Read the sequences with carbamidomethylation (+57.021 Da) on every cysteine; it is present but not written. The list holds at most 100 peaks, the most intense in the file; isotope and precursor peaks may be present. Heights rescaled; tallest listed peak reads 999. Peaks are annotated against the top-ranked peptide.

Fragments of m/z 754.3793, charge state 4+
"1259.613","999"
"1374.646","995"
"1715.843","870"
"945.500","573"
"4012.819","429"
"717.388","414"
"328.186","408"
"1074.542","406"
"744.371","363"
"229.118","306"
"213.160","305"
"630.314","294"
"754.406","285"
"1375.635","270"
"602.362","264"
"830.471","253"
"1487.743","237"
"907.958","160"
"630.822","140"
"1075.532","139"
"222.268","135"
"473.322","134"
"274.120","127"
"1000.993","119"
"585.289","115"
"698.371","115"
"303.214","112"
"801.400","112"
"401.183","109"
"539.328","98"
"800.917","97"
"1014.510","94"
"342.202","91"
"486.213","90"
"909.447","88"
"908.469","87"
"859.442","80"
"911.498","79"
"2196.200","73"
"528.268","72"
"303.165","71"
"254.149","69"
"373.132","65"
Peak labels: y2 +KR (303.214), y4 +AV (473.322), y5 +E (602.362), y6 +D (717.388), y7 +I (830.471), y8 +D (945.500), y9 +E (1074.542), y11 +GQ (1259.613), y11++ (630.314), y12 +D (1374.646), y13 +L (1487.743), y13++ (744.371), y14++ +L (800.917), y15 +D (1715.843), y16++ +V (907.958), y17++ +W (1000.993), b2 +LV (213.160), b3 +D (328.186), b5 +AE (528.268), b6 +G (585.289), b7 +L (698.371), b10 +QTS (1014.510), int(DL) (229.118), int(SW) (274.120), int(DLL) (342.202), int(WVD) (401.183)
Putative peptide: LVDAEGLQTSWVDLLDGQEDIDEAVKR
ID confidence: 99%
Modified residues: none | Chemical formula: C130H208N34O48 | Precursor mass error: +0.0 ppm | Explained intensity: 78% | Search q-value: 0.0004 | Neutral mass: 3013.488 Da | Stretches of unproven order: L1-V2, A4-E5, Q8-S10, G17-Q18, A24-V25, K26-R27

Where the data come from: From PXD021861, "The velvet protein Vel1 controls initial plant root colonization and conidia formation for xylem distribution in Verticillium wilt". Sample organism: Verticillium dahliae JR2. Sample conditions: strain: JR2; material: mycelium; medium: potato dextrose medium; time: 72 h growth; extract: GFP-Trap affinity pull-down. Proteins were subjected to digestion with trypsin. Acquisition was done on Q Exactive HF. The software merged each recognised isotope cluster into one peak at charge 1.